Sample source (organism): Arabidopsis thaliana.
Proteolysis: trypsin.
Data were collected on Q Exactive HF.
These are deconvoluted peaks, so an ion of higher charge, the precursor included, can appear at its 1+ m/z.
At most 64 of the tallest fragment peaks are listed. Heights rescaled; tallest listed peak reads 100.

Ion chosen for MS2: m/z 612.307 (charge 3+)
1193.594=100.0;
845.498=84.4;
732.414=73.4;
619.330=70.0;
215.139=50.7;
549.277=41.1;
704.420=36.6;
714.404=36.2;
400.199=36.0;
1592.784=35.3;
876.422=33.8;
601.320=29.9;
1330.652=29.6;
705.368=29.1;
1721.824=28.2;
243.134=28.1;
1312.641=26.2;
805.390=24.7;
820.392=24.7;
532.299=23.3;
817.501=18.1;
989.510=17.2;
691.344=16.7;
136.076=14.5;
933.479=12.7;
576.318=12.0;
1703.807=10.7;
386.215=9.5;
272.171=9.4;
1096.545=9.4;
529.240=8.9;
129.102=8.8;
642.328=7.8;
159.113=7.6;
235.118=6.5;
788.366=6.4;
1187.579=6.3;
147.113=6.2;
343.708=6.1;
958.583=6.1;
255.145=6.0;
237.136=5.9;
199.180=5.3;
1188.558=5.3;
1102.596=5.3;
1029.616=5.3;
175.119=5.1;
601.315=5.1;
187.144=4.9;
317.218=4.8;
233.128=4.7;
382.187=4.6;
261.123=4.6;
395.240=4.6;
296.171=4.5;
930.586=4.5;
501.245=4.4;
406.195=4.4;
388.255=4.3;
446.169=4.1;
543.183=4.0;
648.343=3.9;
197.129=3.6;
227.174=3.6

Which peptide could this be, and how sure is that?
LEYVHPYLDGVYNPR
Conf.: 0.99

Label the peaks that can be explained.
175.12  y1
272.17  y2
386.22  y3
549.28  y4
648.34  y5
705.37  y6
820.39  y7
933.48  y8
1096.55  y9
1193.59  y10
1330.65  y11
1592.78  y13
1721.82  y14
243.13  b2
406.20  b3
642.33  b5
1187.58  b10
255.15  y2-NH3
1312.64  y11-H2O
1703.81  y14-H2O
215.14  a2
233.13  PY-CO internal
235.12  HP internal
237.14  VH internal
261.12  PY internal
400.20  YVH internal
529.24  EYVH internal
136.08  imm(Y)